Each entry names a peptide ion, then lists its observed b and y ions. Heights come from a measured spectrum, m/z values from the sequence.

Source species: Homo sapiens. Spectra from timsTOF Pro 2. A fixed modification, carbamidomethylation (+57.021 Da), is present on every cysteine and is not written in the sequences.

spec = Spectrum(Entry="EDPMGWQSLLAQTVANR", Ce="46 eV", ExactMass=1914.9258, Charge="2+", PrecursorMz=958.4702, msms=[(342.130,25.00,"b3"),(360.199,37.70,"y3"),(473.170,26.98,"b4"),(530.192,44.43,"b5"),(560.315,75.78,"y5"),(688.374,55.18,"y6"),(716.271,52.00,"b6"),(759.411,100.00,"y7"),(844.329,36.91,"b7"),(872.495,77.78,"y8"),(985.579,52.39,"y9"),(1044.446,23.01,"b9"),(1072.611,29.76,"y10"),(1157.530,10.71,"b10"),(1200.670,31.35,"y11"),(1443.770,18.65,"y13")])

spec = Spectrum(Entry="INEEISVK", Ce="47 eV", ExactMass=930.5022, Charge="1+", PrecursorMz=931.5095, msms=[(228.134,67.63,"b2"),(333.213,100.00,"y3"),(446.297,44.75,"y4"),(486.219,89.50,"b4"),(599.304,73.34,"b5"),(686.336,85.69,"b6"),(704.383,78.08,"y6"),(785.404,74.27,"b7"),(818.425,67.63,"y7")])

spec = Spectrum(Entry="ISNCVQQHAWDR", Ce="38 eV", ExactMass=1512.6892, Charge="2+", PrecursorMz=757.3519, msms=[(475.197,50.29,"b4"),(476.225,80.52,"y3"),(547.262,100.00,"y4"),(574.265,28.64,"b5"),(684.321,92.97,"y5"),(702.324,62.70,"b6"),(812.380,58.40,"y6"),(830.383,28.64,"b7"),(940.438,82.71,"y7"),(967.441,50.83,"b8"),(1038.479,42.70,"b9"),(1039.507,57.28,"y8"),(1199.537,4.86,"y9")])

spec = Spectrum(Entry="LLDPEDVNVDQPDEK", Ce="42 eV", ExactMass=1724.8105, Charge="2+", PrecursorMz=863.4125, msms=[(342.202,37.94,"b3"),(391.182,50.24,"y3"),(488.235,100.00,"y4"),(568.298,25.12,"b5"),(616.294,39.48,"y5"),(683.325,35.38,"b6"),(731.321,98.97,"y6"),(782.393,41.53,"b7"),(830.389,84.08,"y7"),(896.436,16.41,"b8"),(944.432,76.90,"y8"),(995.504,32.81,"b9"),(1043.500,37.94,"y9"),(1158.527,57.96,"y10"),(1238.590,48.71,"b11"),(1287.570,36.91,"y11"),(1384.623,35.89,"y12")])

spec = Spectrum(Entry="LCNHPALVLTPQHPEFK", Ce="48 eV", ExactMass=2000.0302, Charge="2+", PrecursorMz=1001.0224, msms=[(520.277,100.00,"y4"),(525.224,36.04,"b4"),(693.314,57.57,"b6"),(806.398,54.64,"b7"),(882.447,45.92,"y7"),(983.495,23.84,"y8"),(1018.550,45.34,"b9"),(1195.647,49.41,"y10"),(1344.709,27.32,"b12"),(1476.821,5.23,"y13")])

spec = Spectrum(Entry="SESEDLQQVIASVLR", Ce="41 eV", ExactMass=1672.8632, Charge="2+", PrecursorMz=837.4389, msms=[(304.114,46.80,"b3"),(433.157,33.59,"b4"),(474.303,36.23,"y4"),(545.341,76.22,"y5"),(548.183,15.84,"b5"),(658.425,18.12,"y6"),(661.268,51.71,"b6"),(757.493,29.81,"y7"),(789.326,34.35,"b7"),(885.552,100.00,"y8"),(917.385,32.84,"b8"),(1013.610,16.60,"y9"),(1016.453,10.57,"b9"),(1126.694,16.22,"y10"),(1129.537,36.60,"b10"),(1241.721,15.47,"y11"),(1457.796,28.69,"y13")])

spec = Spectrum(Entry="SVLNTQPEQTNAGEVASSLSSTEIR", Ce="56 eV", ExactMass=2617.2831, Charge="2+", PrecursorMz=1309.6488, msms=[(417.246,64.55,"y3"),(515.282,58.89,"b5"),(605.325,84.38,"y5"),(643.341,68.07,"b6"),(692.357,100.00,"y6"),(869.436,68.07,"b8"),(979.505,57.47,"y9"),(1050.543,62.40,"y10"),(1283.623,26.95,"b12"),(1639.792,45.39,"b16")])

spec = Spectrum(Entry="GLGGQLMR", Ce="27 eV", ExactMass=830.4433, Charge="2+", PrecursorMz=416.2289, msms=[(306.159,50.24,"y2"),(419.243,22.90,"y3"),(547.302,35.79,"y4"),(604.324,46.04,"y5"),(661.345,100.00,"y6")])

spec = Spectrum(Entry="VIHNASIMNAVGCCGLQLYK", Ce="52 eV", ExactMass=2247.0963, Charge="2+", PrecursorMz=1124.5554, msms=[(350.219,89.26,"b3"),(423.260,86.77,"y3"),(535.299,54.54,"b5"),(551.319,57.03,"y4"),(622.331,81.84,"b6"),(664.403,61.96,"y5"),(735.415,81.01,"b7"),(866.455,26.44,"b8"),(881.455,85.11,"y7"),(980.498,71.92,"b9"),(1051.535,95.85,"b10"),(1098.507,50.39,"y9"),(1382.656,100.00,"y12")])

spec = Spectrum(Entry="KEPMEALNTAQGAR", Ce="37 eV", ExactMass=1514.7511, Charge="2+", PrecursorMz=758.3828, msms=[(303.178,88.04,"y3"),(502.273,55.32,"y5"),(603.321,59.13,"y6"),(615.281,65.43,"b5"),(717.364,100.00,"y7"),(799.402,22.64,"b7"),(830.448,29.57,"y8"),(901.485,47.17,"y9"),(1030.528,60.99,"y10"),(1085.530,51.56,"b10"),(1258.621,15.72,"y12")])

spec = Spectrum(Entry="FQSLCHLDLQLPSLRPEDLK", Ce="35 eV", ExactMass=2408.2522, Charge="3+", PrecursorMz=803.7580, msms=[(260.197,38.77,"y2"),(276.134,22.96,"b2"),(527.798,83.15,"y9++"),(601.319,23.97,"y5"),(621.800,46.44,"b10++"),(636.281,100.00,"b5"),(678.342,69.38,"b11++"),(726.869,60.69,"b12++"),(762.425,53.56,"y13++"),(773.340,37.26,"b6"),(886.424,16.32,"b7"),(887.497,61.23,"y15++"),(957.536,37.74,"y8"),(967.512,36.23,"y16++"),(1001.451,29.59,"b8"),(1024.054,32.64,"y17++"),(1054.589,25.00,"y9"),(1067.570,45.41,"y18++"),(1075.539,47.46,"b18++"),(1114.535,43.87,"b9"),(1132.081,56.10,"b19++"),(1242.594,41.85,"b10"),(1452.730,11.22,"b12")])